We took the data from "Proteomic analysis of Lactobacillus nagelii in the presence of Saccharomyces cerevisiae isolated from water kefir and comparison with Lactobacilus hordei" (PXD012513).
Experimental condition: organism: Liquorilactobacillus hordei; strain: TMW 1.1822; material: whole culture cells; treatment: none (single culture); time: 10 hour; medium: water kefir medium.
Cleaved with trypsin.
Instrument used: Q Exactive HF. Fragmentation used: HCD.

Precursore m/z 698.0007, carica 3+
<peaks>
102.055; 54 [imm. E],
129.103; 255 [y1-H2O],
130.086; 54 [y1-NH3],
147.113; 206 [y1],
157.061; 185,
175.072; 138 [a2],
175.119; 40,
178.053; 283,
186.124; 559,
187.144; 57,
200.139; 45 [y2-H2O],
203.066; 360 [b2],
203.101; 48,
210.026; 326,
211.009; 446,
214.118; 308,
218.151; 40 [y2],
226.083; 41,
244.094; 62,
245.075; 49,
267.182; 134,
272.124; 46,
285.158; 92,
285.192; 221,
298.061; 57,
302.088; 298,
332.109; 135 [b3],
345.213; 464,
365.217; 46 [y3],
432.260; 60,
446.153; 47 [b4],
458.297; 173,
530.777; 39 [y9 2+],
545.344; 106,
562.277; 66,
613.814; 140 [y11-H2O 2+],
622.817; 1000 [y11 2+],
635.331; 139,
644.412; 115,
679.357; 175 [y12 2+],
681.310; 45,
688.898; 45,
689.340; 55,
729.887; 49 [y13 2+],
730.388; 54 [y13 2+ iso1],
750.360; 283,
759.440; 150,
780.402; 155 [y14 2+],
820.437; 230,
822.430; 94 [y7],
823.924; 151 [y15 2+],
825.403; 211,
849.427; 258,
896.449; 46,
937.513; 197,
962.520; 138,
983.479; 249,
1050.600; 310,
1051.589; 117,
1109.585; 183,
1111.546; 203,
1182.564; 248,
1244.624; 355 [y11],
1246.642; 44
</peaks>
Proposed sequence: SDENSTTIPSTHTQVEFAK
Confidence: very high, 99%
Modifications: none | Molecular formula: C88H138N24O35 | Error: +2.2 ppm | Intensity explained: 33% | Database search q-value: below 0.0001 | Protein: Peptidase T (pepT, A0A3Q8CYM1) | Residues: 21-39 | Organism: Liquorilactobacillus hordei | Precursor neutral mass: 2090.980 Da | Residues the ladder does not order: S1-D2, P9-S10, T11-H12, T13-E16